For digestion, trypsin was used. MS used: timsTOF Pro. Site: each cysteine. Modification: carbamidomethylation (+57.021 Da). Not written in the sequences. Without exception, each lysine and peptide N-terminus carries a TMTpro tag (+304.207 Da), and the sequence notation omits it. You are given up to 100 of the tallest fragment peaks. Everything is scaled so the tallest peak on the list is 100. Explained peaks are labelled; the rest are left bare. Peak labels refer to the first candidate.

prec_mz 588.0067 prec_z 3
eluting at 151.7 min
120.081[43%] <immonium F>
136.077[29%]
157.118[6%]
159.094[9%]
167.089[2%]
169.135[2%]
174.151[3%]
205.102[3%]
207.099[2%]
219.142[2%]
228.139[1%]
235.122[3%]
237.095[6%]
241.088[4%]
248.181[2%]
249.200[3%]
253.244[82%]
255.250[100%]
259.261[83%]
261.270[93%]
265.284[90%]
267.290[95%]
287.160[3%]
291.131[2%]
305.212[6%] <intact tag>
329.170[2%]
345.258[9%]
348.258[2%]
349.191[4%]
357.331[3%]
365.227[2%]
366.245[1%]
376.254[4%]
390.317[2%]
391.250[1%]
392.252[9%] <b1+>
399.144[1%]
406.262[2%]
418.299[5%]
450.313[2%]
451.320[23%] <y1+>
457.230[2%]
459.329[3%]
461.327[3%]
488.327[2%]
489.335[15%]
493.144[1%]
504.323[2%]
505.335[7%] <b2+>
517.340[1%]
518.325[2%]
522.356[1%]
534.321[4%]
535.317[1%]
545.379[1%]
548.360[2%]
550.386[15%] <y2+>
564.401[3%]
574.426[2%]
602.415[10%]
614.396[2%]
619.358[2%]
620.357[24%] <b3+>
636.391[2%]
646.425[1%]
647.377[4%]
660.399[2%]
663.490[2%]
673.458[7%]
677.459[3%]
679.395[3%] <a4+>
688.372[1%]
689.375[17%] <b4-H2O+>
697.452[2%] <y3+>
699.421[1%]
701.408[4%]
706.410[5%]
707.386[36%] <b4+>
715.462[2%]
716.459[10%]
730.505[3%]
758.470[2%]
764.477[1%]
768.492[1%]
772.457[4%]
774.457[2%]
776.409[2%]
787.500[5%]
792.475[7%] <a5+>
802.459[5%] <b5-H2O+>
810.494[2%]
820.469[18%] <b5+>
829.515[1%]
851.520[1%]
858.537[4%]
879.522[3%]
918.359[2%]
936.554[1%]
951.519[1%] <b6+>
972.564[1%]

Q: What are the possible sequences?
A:
1) SLDSLMNFVK (prob. 99%)